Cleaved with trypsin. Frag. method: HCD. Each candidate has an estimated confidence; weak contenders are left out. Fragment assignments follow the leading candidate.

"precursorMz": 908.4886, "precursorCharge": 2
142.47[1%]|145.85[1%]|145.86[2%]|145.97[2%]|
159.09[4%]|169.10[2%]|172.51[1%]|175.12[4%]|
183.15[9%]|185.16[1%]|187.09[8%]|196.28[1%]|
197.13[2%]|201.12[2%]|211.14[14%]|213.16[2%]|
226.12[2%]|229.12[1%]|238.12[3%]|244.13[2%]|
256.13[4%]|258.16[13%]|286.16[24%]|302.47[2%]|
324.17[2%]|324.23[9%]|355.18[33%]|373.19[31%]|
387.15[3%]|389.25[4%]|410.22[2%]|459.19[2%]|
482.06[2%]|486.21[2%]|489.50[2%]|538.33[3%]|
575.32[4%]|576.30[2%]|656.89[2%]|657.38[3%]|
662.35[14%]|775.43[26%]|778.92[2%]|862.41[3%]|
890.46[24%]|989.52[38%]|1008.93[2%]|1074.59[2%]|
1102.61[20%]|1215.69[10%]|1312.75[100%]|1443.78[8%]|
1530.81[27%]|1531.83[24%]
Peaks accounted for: 159.09 (imm W); 175.12 (y1+); 183.15 (PL-CO internal); 185.16 (IV-CO internal); 201.12 (LS internal); 211.14 (PL internal); 213.16 (IV internal); 229.12 (DL internal); 258.16 (a2+); 286.16 (b2+); 324.23 (PLI internal); 355.18 (b3-H2O+); 373.19 (b3+); 389.25 (y3+); 486.21 (b4-H2O+); 538.33 (PLIVD internal); 575.32 (y5+); 662.35 (y6+); 775.43 (y7+); 890.46 (y8+); 989.52 (y9+); 1102.61 (y10+); 1215.69 (y11+); 1312.75 (y12+); 1443.78 (y13+); 1530.81 (y14+)
Top hit: VWSMPLIVDLSGEITR
How sure: secure
Alternative assignments: none
Calculated mass: 1814.9601 Da | Explained intensity: 83% | Backbone bonds with an ion: 12 of 15 | Source protein: Exonuclease (B9G79_03680, A0A1Z3ND36) | Organism: Bdellovibrio bacteriovorus | Precursor neutral mass: 1814.963 Da | Residues whose order the peaks leave open: V1-W2, G12-E13, I14-T15